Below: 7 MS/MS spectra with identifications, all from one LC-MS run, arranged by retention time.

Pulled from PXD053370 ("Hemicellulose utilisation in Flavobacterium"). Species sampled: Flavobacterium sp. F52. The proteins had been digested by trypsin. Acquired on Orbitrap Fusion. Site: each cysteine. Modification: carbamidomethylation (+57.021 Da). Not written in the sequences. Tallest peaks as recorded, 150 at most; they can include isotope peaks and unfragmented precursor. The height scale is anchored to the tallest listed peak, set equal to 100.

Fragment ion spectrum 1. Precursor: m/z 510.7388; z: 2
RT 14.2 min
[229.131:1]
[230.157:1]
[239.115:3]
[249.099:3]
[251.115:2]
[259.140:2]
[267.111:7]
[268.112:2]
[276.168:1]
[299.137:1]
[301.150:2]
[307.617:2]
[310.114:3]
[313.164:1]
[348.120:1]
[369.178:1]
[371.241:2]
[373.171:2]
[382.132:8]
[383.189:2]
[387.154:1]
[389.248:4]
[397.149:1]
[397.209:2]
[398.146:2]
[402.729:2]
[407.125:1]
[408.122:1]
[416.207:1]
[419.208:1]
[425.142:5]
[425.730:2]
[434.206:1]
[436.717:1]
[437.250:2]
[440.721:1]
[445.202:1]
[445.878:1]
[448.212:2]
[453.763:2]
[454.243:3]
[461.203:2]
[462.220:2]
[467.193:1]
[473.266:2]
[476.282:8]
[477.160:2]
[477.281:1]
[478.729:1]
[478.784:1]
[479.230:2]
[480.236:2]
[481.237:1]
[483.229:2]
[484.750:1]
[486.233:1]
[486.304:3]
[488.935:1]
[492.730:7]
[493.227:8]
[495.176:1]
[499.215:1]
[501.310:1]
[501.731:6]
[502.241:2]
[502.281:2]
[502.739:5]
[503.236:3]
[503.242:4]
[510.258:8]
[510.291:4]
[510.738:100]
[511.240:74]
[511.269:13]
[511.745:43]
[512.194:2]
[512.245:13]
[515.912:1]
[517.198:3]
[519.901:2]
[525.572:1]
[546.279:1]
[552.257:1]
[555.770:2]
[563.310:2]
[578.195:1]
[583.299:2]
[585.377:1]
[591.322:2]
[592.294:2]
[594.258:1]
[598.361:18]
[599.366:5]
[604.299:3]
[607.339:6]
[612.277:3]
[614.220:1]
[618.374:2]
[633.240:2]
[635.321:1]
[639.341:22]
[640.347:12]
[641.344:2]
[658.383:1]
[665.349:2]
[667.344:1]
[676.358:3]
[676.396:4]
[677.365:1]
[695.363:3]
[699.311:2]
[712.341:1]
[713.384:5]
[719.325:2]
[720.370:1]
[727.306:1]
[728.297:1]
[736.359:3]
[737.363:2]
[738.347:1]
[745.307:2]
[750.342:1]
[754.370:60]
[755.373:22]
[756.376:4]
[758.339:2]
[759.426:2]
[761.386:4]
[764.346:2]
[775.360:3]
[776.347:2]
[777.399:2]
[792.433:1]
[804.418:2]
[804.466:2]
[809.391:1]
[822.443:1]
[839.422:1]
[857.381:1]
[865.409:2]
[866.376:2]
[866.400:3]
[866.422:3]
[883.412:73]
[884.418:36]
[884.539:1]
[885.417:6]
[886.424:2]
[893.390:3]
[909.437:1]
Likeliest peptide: HEDYSLTR - 99%
Elemental formula: C43H65N13O16
Peak identities:
510.738  p 2+
511.240  p 2+ isotope
883.412  y7
754.370  y6
511.745  p 2+ 2nd isotope
884.418  y7 isotope
639.341  y5
755.373  y6 isotope
512.245  p 2+ 3rd isotope
640.347  y5 isotope
476.282  y4
382.132  b3
267.111  b2
885.417  y7 2nd isotope
501.731  p-H2O 2+
756.376  y6 2nd isotope
389.248  y3
239.115  a2
866.400  y7-NH3
736.359  y6-H2O
249.099  b2-H2O
268.112  b2 isotope
259.140  y2-NH3
737.363  y6-H2O isotope
745.307  b6
371.241  y3-H2O
307.617  b5-H2O 2+
886.424  y7 3rd isotope
865.409  y7-H2O
369.178  y6-NH3 2+
477.281  y4 isotope
614.220  b5-H2O
727.306  b6-H2O
276.168  y2

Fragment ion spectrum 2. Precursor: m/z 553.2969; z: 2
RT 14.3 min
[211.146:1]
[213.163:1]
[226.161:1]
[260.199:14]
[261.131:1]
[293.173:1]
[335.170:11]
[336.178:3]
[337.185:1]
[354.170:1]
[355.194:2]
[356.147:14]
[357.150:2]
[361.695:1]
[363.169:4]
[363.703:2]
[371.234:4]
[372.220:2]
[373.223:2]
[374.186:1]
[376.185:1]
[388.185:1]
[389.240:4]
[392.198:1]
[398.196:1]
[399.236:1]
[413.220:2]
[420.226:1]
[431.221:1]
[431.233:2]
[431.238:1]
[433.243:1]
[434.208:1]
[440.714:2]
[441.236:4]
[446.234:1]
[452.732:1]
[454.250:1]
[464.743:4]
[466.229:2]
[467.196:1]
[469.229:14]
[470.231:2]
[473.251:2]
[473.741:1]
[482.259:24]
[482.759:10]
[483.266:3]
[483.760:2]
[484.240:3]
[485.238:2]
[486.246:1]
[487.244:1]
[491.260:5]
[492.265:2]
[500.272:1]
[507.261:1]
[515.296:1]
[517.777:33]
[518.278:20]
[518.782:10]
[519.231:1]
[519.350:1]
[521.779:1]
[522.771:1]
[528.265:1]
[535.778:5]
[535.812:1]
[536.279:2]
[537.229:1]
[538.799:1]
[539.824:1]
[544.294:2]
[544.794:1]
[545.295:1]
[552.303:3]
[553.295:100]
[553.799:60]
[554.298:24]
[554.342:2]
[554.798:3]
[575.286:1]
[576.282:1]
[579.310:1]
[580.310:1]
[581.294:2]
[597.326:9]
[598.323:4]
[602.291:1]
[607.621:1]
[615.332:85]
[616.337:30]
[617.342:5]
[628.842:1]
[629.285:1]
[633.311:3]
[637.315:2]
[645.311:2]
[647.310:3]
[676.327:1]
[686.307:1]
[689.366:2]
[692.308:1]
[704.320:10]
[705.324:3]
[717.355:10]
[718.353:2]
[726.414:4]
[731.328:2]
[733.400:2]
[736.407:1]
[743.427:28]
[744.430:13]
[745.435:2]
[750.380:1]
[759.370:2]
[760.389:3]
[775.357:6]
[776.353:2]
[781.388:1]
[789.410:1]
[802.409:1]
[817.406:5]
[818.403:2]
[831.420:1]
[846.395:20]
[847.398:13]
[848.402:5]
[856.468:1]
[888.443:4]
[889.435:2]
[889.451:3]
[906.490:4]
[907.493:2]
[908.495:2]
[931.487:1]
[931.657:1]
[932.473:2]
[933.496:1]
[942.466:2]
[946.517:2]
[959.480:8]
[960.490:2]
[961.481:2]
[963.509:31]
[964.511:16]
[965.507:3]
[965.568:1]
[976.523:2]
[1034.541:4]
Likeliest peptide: AAGYKPEELK - 99%
Elemental formula: C50H80N12O16
Protein match: Alkanal monooxygenase alpha chain (luxA_2, A0AAC9D3C9)
Residues: 219-228
Peak identities:
553.295  p 2+
615.332  y5
553.799  p 2+ isotope
517.777  y9 2+
963.509  y8
616.337  y5 isotope
743.427  y6
482.259  y8 2+
554.298  p 2+ 2nd isotope
518.278  y9 2+ isotope
846.395  b8
964.511  y8 isotope
260.199  y2
356.147  internal PEE
469.229  internal PEEL
847.398  b8 isotope
744.430  y6 isotope
335.170  a4
518.782  y9 2+ 2nd isotope
717.355  b7
482.759  y8 2+ isotope
597.326  y5-H2O
959.480  b9
617.342  y5 2nd isotope
491.260  b5
848.402  b8 2nd isotope
389.240  y3
906.490  y7
1034.541  y9
598.323  y5-H2O isotope
363.169  b4
483.266  y8 2+ 2nd isotope
484.240  internal KPEE
965.507  y8 2nd isotope
554.798  p 2+ 3rd isotope
357.150  internal PEE isotope
960.490  b9 isotope
818.403  a8
355.194  internal KPE
908.495  y7 2nd isotope
473.251  b5-H2O
544.294  p-H2O 2+
907.493  y7 isotope
492.265  b5 isotope
745.435  y6 2nd isotope
470.231  internal PEEL isotope
718.353  b7 isotope
372.220  y6 2+
363.703  y6-NH3 2+
500.272  y4-H2O
931.487  a9
545.295  p-H2O 2+ 2nd isotope
420.226  internal AGYK
473.741  y8-NH3 2+
337.185  internal KPE-H2O
544.794  p-H2O 2+ isotope

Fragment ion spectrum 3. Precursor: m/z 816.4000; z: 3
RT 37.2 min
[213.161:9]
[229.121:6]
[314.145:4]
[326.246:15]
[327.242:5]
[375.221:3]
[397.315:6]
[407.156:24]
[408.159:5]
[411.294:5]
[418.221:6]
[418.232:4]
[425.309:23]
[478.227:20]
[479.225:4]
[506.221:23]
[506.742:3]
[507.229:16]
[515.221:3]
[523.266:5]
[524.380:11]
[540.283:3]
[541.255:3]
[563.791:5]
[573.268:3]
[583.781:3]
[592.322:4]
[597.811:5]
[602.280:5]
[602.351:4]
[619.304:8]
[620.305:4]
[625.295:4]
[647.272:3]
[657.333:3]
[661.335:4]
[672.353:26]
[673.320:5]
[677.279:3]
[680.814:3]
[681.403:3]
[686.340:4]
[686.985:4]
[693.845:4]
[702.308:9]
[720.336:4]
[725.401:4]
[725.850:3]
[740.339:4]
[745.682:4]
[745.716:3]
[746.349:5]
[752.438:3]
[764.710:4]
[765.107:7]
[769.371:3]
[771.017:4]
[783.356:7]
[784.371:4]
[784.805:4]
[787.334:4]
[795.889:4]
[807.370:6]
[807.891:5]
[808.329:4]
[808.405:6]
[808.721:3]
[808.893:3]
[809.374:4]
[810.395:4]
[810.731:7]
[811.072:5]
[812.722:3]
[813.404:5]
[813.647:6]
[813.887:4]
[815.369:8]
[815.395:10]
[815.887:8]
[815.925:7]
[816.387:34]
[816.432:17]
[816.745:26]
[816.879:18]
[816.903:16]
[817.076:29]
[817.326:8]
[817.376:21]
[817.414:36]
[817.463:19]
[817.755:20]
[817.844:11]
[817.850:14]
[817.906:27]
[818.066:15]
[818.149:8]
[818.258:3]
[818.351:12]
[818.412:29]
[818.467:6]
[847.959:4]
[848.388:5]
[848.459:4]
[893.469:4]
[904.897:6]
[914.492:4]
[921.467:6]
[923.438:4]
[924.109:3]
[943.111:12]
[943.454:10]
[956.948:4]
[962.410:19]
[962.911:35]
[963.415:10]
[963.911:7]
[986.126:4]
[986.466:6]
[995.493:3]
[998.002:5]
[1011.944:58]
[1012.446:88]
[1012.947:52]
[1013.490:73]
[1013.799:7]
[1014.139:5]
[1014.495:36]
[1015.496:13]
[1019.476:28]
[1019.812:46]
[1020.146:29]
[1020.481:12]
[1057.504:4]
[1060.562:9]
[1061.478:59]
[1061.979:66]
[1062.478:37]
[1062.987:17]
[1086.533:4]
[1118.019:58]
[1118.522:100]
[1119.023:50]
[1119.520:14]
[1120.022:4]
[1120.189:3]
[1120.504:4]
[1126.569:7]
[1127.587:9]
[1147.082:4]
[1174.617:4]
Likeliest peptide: VIIVVDDEDRENEGDFLAAAEK - 90%
Elemental formula: C105H167N27O40
Peak identities:
1118.522  y20 2+ isotope
1012.446  y18 2+ isotope
1061.979  y19 2+ isotope
1061.478  y19 2+
1011.944  y18 2+
1118.019  y20 2+
1012.947  y18 2+ 2nd isotope
1119.023  y20 2+ 2nd isotope
1062.478  y19 2+ 2nd isotope
962.911  y17 2+ isotope
425.309  b4
962.410  y17 2+
1062.987  y19 2+ 3rd isotope
326.246  b3
1119.520  y20 2+ 3rd isotope
524.380  b5
963.415  y17 2+ 2nd isotope
213.161  b2
810.731  p-NH3 3+
963.911  y17 2+ 3rd isotope
397.315  a4
904.897  y16 2+
921.467  y9
811.072  p-NH3 3+ isotope
418.232  y4
745.682  y20 3+
602.351  y6
810.395  p-H2O 3+
1086.533  b20 2+
923.438  b16 2+
515.221  internal DREN

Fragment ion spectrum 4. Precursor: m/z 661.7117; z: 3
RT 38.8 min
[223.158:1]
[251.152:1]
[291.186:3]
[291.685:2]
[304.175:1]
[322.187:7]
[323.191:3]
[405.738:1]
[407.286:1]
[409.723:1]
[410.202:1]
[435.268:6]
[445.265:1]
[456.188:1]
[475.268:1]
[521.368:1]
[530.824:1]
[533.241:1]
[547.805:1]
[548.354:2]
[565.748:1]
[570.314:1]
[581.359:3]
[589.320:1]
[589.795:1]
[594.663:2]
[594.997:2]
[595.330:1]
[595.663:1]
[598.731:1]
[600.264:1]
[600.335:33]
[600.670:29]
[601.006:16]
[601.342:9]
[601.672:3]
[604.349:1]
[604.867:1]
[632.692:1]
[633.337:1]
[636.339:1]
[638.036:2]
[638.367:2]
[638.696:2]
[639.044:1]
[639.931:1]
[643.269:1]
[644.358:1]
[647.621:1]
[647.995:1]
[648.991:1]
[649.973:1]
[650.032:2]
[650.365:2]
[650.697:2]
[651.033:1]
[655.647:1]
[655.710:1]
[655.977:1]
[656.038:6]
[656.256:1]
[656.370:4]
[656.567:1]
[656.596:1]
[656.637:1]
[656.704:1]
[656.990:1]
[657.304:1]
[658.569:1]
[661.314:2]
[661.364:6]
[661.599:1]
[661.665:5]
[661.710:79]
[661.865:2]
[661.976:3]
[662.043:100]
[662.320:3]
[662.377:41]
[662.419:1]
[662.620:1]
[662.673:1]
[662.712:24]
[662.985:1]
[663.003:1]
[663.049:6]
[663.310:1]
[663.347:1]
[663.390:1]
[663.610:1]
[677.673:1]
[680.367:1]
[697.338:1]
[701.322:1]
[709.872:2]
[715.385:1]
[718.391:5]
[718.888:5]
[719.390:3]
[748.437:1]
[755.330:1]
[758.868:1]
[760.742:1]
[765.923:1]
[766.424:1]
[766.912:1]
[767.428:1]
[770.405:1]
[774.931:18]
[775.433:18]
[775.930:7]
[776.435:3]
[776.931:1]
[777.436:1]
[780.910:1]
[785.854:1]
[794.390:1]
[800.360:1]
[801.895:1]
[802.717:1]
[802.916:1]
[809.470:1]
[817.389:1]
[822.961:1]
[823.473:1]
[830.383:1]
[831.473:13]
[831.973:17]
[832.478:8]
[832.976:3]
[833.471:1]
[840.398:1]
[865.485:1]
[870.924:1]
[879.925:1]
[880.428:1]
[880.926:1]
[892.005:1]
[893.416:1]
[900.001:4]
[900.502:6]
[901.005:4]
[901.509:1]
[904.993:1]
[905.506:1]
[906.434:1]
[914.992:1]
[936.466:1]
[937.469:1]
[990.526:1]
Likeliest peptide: AIHILNNLAVDLDHLRR - 99%
Elemental formula: C87H147N29O24
Peak identities:
662.043  p 3+ isotope
661.710  p 3+
662.377  p 3+ 2nd isotope
600.335  y15 3+
600.670  y15 3+ isotope
775.433  y13 2+ isotope
774.931  y13 2+
831.973  y14 2+ isotope
601.006  y15 3+ 2nd isotope
831.473  y14 2+
601.342  y15 3+ 3rd isotope
832.478  y14 2+ 2nd isotope
322.187  b3
775.930  y13 2+ 2nd isotope
900.502  y15 2+ isotope
656.038  p-NH3 3+
435.268  b4
718.888  y12 2+ isotope
718.391  y12 2+
656.370  p-NH3 3+ isotope
900.001  y15 2+
901.005  y15 2+ 2nd isotope
291.186  y4 2+
323.191  b3 isotope
832.976  y14 2+ 3rd isotope
719.390  y12 2+ 2nd isotope
581.359  y4
776.435  y13 2+ 3rd isotope
638.036  y16 3+
291.685  y4 2+ isotope
548.354  b5
638.367  y16 3+ isotope
709.872  y12-NH3 2+
638.696  y16 3+ 2nd isotope
901.509  y15 2+ 3rd isotope
765.923  y13-H2O 2+
766.424  y13-H2O 2+ isotope
547.805  y9 2+
604.349  y10 2+
770.405  b14 2+
655.710  p-H2O 3+
904.993  b16 2+
445.265  b8 2+
304.175  b3-H2O
809.470  y6
822.961  y14-NH3 2+

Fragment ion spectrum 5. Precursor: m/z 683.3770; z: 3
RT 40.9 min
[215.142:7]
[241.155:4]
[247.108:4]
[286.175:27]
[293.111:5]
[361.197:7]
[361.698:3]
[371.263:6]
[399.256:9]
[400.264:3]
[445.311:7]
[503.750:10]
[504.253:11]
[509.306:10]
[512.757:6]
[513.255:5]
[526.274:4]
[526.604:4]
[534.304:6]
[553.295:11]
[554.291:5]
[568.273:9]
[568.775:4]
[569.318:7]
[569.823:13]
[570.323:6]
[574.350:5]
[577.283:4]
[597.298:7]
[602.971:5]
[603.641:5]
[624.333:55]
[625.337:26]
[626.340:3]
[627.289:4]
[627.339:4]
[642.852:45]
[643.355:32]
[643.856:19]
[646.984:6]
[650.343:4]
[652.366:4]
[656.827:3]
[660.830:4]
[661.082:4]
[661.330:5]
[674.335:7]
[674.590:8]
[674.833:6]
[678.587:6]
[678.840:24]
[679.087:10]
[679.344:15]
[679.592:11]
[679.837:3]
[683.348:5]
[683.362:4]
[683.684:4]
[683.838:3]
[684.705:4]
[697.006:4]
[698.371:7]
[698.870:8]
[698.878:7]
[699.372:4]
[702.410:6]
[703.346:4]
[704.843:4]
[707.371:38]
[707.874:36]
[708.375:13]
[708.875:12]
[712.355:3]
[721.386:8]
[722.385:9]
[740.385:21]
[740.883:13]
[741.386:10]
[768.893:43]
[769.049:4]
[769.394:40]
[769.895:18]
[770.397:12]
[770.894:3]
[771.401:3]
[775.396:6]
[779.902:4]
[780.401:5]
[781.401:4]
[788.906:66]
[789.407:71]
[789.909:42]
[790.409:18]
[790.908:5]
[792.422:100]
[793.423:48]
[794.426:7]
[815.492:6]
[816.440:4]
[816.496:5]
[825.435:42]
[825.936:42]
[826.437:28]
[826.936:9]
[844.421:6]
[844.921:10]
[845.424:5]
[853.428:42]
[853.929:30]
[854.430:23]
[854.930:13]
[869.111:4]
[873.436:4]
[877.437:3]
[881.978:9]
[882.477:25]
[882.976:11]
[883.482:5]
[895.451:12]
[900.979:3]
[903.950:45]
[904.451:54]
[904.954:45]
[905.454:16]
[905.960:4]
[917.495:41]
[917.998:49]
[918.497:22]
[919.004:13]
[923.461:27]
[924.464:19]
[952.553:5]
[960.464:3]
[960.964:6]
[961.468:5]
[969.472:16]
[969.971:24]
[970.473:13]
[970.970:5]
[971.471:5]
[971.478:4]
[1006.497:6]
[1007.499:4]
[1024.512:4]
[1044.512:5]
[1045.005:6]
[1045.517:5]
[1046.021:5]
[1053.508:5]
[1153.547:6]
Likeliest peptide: TLAIIGPSLYHVMFETKK - 90%
Elemental formula: C96H154N22O25S
Protein match: Iron-containing alcohol dehydrogenase (NU08_1747, A0A444W0Q6)
Residues: 282-299
Peak identities:
917.998  y16 2+ isotope
768.893  y13 2+
825.435  y14 2+
825.936  y14 2+ isotope
917.495  y16 2+
769.394  y13 2+ isotope
826.437  y14 2+ 2nd isotope
286.175  b3
882.477  y7
918.497  y16 2+ 2nd isotope
740.385  y12 2+
769.895  y13 2+ 2nd isotope
919.004  y16 2+ 3rd isotope
740.883  y12 2+ isotope
770.397  y13 2+ 3rd isotope
741.386  y12 2+ 2nd isotope
881.978  y15 2+
826.936  y14 2+ 3rd isotope
399.256  b4
698.878  b13 2+
215.142  b2
371.263  a4
883.482  y7 isotope
652.366  y5
816.440  y14-H2O 2+
400.264  b4 isotope
Probable co-eluting peptide: APLNLDPAMTEYEFANHIQELGKK [z=4] - y4 445.311, b5 509.306, y5 574.350, b6 624.333, y6 702.410, b7 721.386, b8 792.422, y7 815.492, b9 923.461, y8 952.553, b10 1024.512, b11 1153.547

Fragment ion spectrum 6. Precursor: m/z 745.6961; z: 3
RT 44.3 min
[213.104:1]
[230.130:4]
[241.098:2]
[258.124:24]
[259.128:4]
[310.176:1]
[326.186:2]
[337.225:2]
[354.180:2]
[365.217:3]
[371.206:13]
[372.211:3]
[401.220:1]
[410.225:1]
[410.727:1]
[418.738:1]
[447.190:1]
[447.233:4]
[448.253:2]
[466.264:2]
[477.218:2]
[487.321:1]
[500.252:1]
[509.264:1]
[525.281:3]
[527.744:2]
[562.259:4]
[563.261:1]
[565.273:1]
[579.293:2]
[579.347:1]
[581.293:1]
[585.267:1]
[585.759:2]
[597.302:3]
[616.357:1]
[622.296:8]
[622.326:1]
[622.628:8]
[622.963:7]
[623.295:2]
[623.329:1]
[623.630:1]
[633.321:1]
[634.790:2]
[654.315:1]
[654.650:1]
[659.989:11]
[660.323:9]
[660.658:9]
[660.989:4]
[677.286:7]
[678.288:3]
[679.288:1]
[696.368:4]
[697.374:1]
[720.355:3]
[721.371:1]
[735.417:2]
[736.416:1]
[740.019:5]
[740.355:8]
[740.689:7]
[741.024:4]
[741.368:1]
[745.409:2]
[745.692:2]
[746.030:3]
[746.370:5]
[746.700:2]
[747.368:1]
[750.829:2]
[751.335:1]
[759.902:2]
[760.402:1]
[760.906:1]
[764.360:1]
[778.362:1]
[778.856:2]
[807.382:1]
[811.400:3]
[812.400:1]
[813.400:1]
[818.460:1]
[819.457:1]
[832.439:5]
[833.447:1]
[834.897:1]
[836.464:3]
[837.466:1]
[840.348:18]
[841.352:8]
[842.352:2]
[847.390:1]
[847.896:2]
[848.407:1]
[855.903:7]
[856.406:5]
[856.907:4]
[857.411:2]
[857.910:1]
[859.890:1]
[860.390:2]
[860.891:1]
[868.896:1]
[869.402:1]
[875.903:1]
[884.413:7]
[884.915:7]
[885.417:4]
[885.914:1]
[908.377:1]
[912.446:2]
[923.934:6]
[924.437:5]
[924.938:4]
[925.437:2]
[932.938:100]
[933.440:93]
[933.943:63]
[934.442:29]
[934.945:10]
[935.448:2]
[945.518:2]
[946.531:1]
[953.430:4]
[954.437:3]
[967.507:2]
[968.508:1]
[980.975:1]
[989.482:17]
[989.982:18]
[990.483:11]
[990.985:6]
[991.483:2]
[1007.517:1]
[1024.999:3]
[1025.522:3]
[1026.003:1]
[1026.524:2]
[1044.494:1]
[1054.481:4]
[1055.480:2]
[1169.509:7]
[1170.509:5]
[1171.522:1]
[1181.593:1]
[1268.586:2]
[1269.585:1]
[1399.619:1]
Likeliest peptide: WALPGPLTMVDTLYDDHYK - 99%
Elemental formula: C104H151N23O30S
Peak identities:
932.938  y16 2+
933.440  y16 2+ isotope
933.943  y16 2+ 2nd isotope
934.442  y16 2+ 3rd isotope
258.124  b2
840.348  y6
989.982  y17 2+ isotope
989.482  y17 2+
371.206  b3
659.989  y17 3+
990.483  y17 2+ 2nd isotope
660.323  y17 3+ isotope
660.658  y17 3+ 2nd isotope
622.628  y16 3+ isotope
841.352  y6 isotope
622.296  y16 3+
740.355  p-NH3 3+ isotope
622.963  y16 3+ 2nd isotope
740.689  p-NH3 3+ 2nd isotope
884.413  y15 2+
1169.509  y9
677.286  y5
855.903  y14 2+
884.915  y15 2+ isotope
923.934  y16-H2O 2+
990.985  y17 2+ 3rd isotope
856.406  y14 2+ isotope
924.437  y16-H2O 2+ isotope
1170.509  y9 isotope
746.370  p 3+ 2nd isotope
740.019  p-NH3 3+
660.989  y17 3+ 3rd isotope
230.130  a2
562.259  y4
1054.481  y8
259.128  b2 isotope
741.024  p-NH3 3+ 3rd isotope
953.430  y7
447.233  y3
856.907  y14 2+ 2nd isotope
885.417  y15 2+ 2nd isotope
924.938  y16-H2O 2+ 2nd isotope
525.281  b5
678.288  y5 isotope
746.030  p 3+ isotope
836.464  b8
372.211  b3 isotope
365.217  internal LPGP
597.302  internal PGPLTM
1024.999  y18 2+
954.437  y7 isotope
967.507  b9
1055.480  y8 isotope
735.417  b7
1268.586  y10
746.700  p 3+ 3rd isotope
527.744  y8 2+
857.411  y14 2+ 3rd isotope
842.352  y6 2nd isotope
745.692  p 3+
847.896  y14-NH3 2+ isotope
925.437  y16-H2O 2+ 3rd isotope
477.218  y7 2+
623.295  y16 3+ 3rd isotope
750.829  y12 2+
634.790  y10 2+
466.264  internal PGPLT
818.460  b8-H2O
1171.522  y9 2nd isotope
885.914  y15 2+ 3rd isotope
622.326  b6
563.261  y4 isotope
847.390  y14-NH3 2+
447.190  internal TMVD
310.176  y2
1181.593  b11
980.975  y17-NH3 2+
751.335  y12 2+ isotope
875.903  y15-NH3 2+
807.382  y13 2+
1269.585  y10 isotope
968.508  b9 isotope
837.466  b8 isotope
679.288  y5 2nd isotope
819.457  b8-H2O isotope
1399.619  y11
736.416  b7 isotope

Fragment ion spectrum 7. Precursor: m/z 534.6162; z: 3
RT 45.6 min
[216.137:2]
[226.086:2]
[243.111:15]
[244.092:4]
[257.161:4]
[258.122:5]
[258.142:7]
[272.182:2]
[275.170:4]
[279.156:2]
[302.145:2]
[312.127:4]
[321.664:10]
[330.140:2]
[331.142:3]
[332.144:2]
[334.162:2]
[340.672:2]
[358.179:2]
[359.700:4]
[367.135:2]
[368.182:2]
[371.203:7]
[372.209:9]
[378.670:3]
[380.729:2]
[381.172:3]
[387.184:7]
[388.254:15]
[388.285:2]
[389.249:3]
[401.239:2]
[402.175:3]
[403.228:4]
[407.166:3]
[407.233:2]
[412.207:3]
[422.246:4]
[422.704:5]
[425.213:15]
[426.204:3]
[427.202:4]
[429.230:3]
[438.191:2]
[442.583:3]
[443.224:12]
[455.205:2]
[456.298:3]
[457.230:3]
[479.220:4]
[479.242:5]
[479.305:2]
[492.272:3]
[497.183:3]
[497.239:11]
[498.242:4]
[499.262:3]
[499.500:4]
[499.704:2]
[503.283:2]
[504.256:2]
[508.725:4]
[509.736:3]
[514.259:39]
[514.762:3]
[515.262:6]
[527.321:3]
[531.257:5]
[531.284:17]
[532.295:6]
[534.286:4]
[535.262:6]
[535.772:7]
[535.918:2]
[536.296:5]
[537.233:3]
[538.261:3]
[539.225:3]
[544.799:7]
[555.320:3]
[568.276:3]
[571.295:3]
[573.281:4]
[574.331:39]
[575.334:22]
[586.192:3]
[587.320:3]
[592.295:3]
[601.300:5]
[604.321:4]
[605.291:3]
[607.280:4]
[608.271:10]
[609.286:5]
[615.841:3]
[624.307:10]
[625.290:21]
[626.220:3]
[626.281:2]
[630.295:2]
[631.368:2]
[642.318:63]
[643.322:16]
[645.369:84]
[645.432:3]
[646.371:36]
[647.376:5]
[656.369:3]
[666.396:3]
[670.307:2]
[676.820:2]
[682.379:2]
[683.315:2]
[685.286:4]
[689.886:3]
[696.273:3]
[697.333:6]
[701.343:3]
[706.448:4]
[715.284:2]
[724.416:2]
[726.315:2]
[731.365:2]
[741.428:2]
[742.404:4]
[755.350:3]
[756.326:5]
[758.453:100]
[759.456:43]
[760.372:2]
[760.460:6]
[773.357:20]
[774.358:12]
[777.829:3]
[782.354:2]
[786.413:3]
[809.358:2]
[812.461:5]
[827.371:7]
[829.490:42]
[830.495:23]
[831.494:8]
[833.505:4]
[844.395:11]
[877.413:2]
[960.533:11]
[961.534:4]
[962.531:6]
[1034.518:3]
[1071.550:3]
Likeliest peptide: NQSLAQMALAWLQK - 99%
Elemental formula: C71H116N20O20S
Peak identities:
758.453  y6
645.369  y5
642.318  b6
759.456  y6 isotope
829.490  y7
574.331  y4
514.259  b5
646.371  y5 isotope
830.495  y7 isotope
575.334  y4 isotope
625.290  b6-NH3
773.357  b7
643.322  b6 isotope
388.254  y3
425.213  b4-H2O
443.224  b4
774.358  b7 isotope
497.239  b5-NH3
960.533  y8
844.395  b8
624.307  b6-H2O
831.494  y7 2nd isotope
258.142  y2-NH3
827.371  b8-NH3
544.799  y9 2+
760.460  y6 2nd isotope
515.262  b5 isotope
756.326  b7-NH3
258.122  internal AW
647.376  y5 2nd isotope
812.461  y7-NH3
312.127  b3-H2O
275.170  y2
961.534  y8 isotope
257.161  y2-H2O
498.242  b5-NH3 isotope
331.142  internal AQM
499.262  internal AWLQ
755.350  b7-H2O
302.145  a3
330.140  b3
741.428  y6-NH3
279.156  y4-NH3 2+